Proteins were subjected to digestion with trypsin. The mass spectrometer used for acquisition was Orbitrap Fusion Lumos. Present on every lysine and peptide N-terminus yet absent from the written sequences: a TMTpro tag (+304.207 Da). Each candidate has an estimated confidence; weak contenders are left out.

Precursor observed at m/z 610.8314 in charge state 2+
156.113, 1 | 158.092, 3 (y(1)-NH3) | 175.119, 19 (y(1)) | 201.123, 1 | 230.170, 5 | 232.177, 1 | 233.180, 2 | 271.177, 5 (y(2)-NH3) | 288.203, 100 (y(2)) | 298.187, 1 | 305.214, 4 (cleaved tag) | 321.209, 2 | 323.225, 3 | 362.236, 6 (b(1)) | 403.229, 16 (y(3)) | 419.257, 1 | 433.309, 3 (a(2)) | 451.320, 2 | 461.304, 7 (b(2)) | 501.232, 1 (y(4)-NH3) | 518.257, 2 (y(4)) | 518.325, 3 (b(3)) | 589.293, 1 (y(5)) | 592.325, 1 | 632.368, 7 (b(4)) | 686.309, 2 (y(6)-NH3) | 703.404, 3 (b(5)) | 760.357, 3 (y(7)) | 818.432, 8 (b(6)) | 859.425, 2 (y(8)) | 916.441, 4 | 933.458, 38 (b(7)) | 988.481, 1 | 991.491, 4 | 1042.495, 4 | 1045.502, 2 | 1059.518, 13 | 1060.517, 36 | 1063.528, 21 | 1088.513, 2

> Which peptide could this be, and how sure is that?
GVGNADDLR
Conf.: almost certain

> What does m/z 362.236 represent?
The peak at m/z 362.236 belongs to b(1), i.e. the first residue (G), charge 1+.

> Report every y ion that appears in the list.
y1, y2, y3, y4, y5, y7 and y8.

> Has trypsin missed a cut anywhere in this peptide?
No missed cleavages.